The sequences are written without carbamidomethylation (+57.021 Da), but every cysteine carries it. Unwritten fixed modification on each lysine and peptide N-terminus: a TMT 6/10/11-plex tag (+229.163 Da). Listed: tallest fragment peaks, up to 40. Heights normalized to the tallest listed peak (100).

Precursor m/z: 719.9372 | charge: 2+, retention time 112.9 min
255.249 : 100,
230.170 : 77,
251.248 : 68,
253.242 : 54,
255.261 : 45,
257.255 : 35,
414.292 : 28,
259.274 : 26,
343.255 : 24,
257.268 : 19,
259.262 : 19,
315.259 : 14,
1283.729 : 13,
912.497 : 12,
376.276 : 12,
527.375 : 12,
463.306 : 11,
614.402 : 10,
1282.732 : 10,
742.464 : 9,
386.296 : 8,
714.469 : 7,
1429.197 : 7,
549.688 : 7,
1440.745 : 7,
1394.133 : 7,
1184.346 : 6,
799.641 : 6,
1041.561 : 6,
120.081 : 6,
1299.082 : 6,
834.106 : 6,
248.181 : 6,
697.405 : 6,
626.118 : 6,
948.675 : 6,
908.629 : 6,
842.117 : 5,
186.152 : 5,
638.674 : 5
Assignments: imm(F) 120.08; cleaved tag 230.17; a1 315.26; b1 343.26; y1 376.28; a2 386.30; b2 414.29; y2 463.31; b3 527.38; b4 614.40; y4 697.41; a5 714.47; b5 742.46; y6 912.50
Sequence: LALSQSFSK (confidence 0.99)
Molecular formula: C60[13C]8H113N13[15N]2O18; Precursor error: +0.1 ppm; Share of listed intensity explained: 33%; Bonds covered: 7 of 8; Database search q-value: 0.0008; Measured neutral mass: 1437.860 Da

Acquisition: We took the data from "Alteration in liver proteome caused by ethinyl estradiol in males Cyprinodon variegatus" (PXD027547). Organism of origin: Cyprinodon variegatus. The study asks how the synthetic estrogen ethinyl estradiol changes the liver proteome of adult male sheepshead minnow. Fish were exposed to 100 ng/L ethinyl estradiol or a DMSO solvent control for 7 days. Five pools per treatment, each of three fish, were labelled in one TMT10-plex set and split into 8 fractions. Conditions of this sample: run type: fraction series; material: liver; sex: male; TMT mix: 5 ethinyl estradiol 100 ng/L pools and 5 solvent control (DMSO) pools; time: 7 days exposure. The protease here was trypsin. Run on LTQ Orbitrap Elite.